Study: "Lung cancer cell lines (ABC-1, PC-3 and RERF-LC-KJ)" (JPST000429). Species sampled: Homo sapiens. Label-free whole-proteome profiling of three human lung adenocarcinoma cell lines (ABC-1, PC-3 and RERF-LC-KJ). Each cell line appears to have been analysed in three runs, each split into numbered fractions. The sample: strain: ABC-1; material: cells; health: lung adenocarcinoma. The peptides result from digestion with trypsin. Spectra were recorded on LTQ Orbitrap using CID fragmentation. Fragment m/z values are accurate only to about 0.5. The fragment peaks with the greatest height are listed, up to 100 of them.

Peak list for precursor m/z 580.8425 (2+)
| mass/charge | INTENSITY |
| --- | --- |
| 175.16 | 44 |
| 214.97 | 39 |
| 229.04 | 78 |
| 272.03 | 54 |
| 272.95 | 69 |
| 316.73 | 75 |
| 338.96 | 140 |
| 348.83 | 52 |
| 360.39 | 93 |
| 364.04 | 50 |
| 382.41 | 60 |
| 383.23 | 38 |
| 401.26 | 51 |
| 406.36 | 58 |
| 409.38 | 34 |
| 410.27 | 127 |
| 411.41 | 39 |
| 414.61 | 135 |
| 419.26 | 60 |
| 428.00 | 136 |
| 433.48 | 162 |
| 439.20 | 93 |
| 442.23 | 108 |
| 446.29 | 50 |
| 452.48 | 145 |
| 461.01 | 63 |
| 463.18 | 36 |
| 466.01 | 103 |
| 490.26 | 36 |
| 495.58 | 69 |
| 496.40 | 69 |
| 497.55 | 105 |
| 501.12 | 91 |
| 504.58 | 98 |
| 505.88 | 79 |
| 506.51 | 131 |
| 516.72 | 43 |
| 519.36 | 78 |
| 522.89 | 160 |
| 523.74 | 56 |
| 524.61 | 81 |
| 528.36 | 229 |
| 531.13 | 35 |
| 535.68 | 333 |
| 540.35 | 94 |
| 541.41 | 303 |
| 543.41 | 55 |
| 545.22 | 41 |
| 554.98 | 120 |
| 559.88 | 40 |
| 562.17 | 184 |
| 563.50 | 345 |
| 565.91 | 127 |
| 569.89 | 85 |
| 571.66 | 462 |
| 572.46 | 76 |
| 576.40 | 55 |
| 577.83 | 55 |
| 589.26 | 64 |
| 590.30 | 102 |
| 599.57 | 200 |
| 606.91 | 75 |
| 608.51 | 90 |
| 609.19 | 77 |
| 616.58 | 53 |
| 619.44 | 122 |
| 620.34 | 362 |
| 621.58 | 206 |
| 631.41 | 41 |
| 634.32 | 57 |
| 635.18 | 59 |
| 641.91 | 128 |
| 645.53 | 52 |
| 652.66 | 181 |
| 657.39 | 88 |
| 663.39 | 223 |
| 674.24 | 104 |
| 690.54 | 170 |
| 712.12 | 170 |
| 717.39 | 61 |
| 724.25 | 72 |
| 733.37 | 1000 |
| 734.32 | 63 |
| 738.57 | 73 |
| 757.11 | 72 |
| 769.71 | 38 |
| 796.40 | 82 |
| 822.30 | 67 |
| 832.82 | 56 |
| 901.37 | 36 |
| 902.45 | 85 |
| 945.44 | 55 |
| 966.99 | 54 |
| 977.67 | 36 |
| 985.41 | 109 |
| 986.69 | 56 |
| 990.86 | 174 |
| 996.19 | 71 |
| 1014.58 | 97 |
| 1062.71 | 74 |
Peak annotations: 733.37 -> y6, 571.66 -> p-H2O^2, 620.34 -> y5, 541.41 -> b6, 506.51 -> y4, 410.27 -> b5-H2O, 1014.58 -> b10, 902.45 -> y8-NH3, 411.41 -> b5-H2O isotope, 409.38 -> y3
First choice: VAASVLNPYVK
Reliability: fairly high, 90%
Could also be: none
Share of listed intensity explained: 24% | Precursor neutral mass: 1159.670 Da | Order taken from the database: V1-V5, Y9-V10